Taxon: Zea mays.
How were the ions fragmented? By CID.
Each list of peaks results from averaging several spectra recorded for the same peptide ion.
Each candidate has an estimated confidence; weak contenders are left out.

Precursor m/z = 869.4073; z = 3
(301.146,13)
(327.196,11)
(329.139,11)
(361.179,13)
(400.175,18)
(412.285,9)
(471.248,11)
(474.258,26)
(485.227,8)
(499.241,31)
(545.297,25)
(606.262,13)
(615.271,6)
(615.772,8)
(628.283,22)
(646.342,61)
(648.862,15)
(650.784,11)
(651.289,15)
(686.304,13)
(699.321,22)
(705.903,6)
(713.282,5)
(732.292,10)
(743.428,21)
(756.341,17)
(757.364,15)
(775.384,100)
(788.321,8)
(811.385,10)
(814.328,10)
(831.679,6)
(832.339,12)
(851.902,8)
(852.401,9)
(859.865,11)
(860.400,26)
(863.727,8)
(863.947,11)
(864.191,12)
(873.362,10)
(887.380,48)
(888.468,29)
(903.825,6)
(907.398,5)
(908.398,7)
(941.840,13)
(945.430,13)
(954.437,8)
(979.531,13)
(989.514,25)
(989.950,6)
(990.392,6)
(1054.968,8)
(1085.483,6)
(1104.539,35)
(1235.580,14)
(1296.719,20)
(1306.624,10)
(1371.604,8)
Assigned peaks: y3 = 361.18, y4 = 474.26, y5 = 545.30, y6 = 646.34, y7 = 775.38, y8 = 888.47, y9 = 989.51, y10 = 1104.54, y11 = 1235.58, y12 = 1306.62, y17++ = 860.40, y19++ = 954.44, y20++ = 989.95, b4 = 329.14, b5 = 400.18, b6 = 499.24, b7 = 628.28, b8 = 699.32, b9 = 756.34, b10 = 887.38, b12 = 1085.48, b16 = 1371.60, y7-H2O = 757.36, y17-NH3++ = 851.90, y19-H2O++ = 945.43, a4 = 301.15, a6 = 471.25, precursor-NH3+++ = 863.73, int. GVAV = 327.20, int. PTSGAA = 485.23, y17-NH3++ isotope = 852.40
First choice: GDGVAVEAGMPTSGAAMDTIETALEGR
Reliability: 0.99
Chemical formula: C106H176N30O42S2
Intensity explained: 68%
Bonds covered: 18 of 26
Order not fixed by the main ion series: G1-V4, P11-T12, S13-A15, E25-R27